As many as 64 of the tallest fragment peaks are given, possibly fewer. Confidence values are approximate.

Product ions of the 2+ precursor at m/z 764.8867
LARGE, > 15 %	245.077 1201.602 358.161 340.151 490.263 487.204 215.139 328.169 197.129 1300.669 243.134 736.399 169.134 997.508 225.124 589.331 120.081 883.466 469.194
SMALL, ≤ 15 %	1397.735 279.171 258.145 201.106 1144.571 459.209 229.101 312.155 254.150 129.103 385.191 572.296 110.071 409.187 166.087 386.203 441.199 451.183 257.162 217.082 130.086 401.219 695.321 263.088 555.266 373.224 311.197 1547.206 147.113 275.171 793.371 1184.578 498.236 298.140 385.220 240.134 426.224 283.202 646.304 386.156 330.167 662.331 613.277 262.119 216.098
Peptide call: MPVGFNFFVSQQK (confidence 0.99)
Formula: C72H105N17O18S; Calculated monoisotopic mass: 1527.7544 Da; Mass error: +2.9 ppm; Backbone bonds with an ion: 11 of 12; Precursor neutral mass: 1527.759 Da; Residues the ladder does not order: S10-Q11
Fragment annotation: [(120.081, "immonium F"), (129.103, "y1-H2O"), (130.086, "y1-NH3"), (147.113, "y1"), (201.106, "a2"), (229.101, "b2"), (254.150, "internal-PVG"), (257.162, "y2-H2O"), (258.145, "y2-NH3"), (275.171, "y2"), (328.169, "b3"), (385.191, "b4"), (385.220, "y3-H2O"), (386.203, "y3-NH3"), (401.219, "internal-PVGF"), (409.187, "internal-FNF"), (490.263, "y4"), (589.331, "y5"), (646.304, "b6"), (662.331, "internal-PVGFNF"), (736.399, "y6"), (793.371, "b7"), (883.466, "y7"), (997.508, "y8"), (1144.571, "y9"), (1184.578, "y10-NH3"), (1201.602, "y10"), (1300.669, "y11"), (1397.735, "y12")]

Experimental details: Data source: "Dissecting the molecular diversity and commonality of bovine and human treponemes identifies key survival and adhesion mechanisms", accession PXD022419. Conditions of this sample: organism: Treponema phagedenis; material: cell pellet. Digestion of the proteins employed trypsin. MS instrument: Q Exactive.